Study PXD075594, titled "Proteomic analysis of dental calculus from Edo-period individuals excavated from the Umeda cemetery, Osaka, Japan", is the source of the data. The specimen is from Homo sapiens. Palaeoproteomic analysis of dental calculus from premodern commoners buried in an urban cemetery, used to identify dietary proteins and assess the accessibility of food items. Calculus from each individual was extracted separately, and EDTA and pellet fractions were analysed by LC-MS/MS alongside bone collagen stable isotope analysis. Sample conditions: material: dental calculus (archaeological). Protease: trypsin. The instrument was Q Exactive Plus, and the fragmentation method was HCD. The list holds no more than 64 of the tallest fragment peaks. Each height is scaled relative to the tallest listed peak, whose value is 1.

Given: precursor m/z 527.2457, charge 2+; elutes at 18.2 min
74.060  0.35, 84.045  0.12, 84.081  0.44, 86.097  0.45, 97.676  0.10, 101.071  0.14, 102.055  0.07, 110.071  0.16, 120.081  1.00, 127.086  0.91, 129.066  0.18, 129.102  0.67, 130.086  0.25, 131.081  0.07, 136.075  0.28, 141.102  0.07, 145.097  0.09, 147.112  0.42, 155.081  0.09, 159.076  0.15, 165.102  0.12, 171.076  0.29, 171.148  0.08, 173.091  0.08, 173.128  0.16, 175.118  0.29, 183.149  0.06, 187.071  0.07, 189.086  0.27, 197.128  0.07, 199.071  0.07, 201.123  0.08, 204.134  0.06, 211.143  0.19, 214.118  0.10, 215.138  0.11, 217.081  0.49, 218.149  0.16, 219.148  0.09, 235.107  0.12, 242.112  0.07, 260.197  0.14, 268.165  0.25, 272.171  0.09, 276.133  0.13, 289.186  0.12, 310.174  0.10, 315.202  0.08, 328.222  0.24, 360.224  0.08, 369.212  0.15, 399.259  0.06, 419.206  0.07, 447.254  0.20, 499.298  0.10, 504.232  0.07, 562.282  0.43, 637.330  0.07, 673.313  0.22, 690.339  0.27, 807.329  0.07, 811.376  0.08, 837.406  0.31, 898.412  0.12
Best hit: TDFQDSAAAK
Conf.: confident, 99%
Modifications: none
Molecular formula: C44H68N12O18
Theoretical neutral mass: 1052.4775 Da
Precursor error: -0.6 ppm
Backbone bonds with an ion: 8 of 9
Protein match: Alpha-1-antichymotrypsin (SERPINA3, P01011)
Measured neutral mass: 1052.477 Da
Peptide ends: one end was not made by the enzyme
Order not shown by the fragments: T1-D2
Labelled peaks: 74.060 (a(1)); 84.045 (imm(Q-NH3)); 84.081 (imm(K-NH3)); 101.071 (imm(Q)); 120.081 (imm(F)); 129.102 (y(1)-H2O); 130.086 (y(1)-NH3); 147.112 (y(1)); 189.086 (a(2)); 199.071 (b(2)-H2O); 201.123 (y(2)-NH3); 214.118 (int(AAA)); 217.081 (b(2)); 218.149 (y(2)); 289.186 (y(3)); 360.224 (y(4)); 419.206 (y(8)^2+); 447.254 (y(5)); 562.282 (y(6)); 673.313 (y(7)-NH3); 690.339 (y(7)); 837.406 (y(8))